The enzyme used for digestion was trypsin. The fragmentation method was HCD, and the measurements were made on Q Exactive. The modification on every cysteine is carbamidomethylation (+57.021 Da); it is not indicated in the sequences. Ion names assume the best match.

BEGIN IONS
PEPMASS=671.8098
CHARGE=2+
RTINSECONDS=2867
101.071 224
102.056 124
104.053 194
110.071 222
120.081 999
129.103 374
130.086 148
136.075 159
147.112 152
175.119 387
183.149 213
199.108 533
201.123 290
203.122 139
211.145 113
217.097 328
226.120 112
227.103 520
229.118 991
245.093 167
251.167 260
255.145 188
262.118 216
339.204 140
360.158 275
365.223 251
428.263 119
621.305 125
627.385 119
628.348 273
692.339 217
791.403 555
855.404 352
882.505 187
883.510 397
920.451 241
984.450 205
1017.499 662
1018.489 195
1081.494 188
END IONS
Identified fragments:
102.06: immonium E
104.05: immonium M
120.08: immonium F
136.08: immonium Y
175.12: y_1+
245.09: b_2-NH3+
262.12: b_2+
428.26: y_4-CH4SO+
621.31: y_5+
692.34: y_6+
791.40: y_7-CH4SO+
855.40: y_7+
920.45: y_8-CH4SO+
984.45: y_8+
1017.50: y_9-CH4SO+
1081.49: y_9+
ID: FNPEYAEM[Oxidation]GLR (99%)
Mods: oxidation on M8
Molecular formula: C59H87N15O19S
Backbone bonds with an ion: 6 of 10
Measured neutral mass: 1341.605 Da